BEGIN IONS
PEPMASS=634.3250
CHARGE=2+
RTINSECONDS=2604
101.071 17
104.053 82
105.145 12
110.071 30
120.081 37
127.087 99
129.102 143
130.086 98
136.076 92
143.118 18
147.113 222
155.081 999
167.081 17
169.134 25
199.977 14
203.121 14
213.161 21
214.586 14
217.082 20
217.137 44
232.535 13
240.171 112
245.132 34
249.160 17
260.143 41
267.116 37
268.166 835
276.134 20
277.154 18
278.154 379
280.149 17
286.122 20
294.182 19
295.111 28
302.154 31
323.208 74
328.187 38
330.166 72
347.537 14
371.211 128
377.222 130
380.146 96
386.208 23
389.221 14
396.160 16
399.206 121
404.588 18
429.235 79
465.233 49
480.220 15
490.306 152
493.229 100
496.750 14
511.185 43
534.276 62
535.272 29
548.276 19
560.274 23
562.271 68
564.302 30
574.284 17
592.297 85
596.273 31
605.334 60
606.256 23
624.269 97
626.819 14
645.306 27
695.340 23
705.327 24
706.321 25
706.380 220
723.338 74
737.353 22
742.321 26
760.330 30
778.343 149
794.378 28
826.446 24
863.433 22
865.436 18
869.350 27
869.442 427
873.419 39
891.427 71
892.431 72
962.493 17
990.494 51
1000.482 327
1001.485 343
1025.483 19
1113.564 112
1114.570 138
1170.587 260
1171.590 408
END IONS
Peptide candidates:
#1 PGLMYTDLVMK (prob. 99%)
Theoretical neutral mass: 1266.6352 Da
Precursor mass error: +0.2 ppm
Intensity explained: 80%
Bond coverage: 10 of 10
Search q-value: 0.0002
What each peak is: 104.053 M immonium; 127.087 a2; 129.102 y1-H2O; 130.086 y1-NH3; 136.076 Y immonium; 147.113 y1; 155.081 b2; 213.161 int(LV); 217.082 int(TD); 217.137 int(LM-CO); 240.171 a3; 245.132 int(LM); 260.143 y2-H2O; 267.116 int(MY-CO); 268.166 b3; 278.154 y2; 295.111 int(MY); 302.154 int(GLM); 328.187 int(DLV); 330.166 int(TDL); 371.211 a4; 377.222 y3; 380.146 int(YTD); 396.160 int(MYT); 399.206 b4; 429.235 int(TDLV); 490.306 y4; 493.229 int(YTDL); 511.185 int(MYTD); 534.276 a5; 562.271 b5; 605.334 y5; 645.306 b6-H2O; 706.380 y6; 760.330 b7-H2O; 778.343 b7; 863.433 a8; 869.442 y7; 873.419 b8-H2O; 891.427 b8; 892.431 b8 13C; 990.494 b9; 1000.482 y8; 1001.485 y8 13C; 1113.564 y9; 1114.570 y9 13C; 1170.587 y10

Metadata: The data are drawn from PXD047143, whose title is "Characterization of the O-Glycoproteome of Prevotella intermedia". Taxon: Prevotella intermedia ATCC 25611 = DSM 20706. Sample conditions: strain: ATCC 25611. Digestion enzyme: trypsin. These spectra were measured on Orbitrap Fusion Lumos.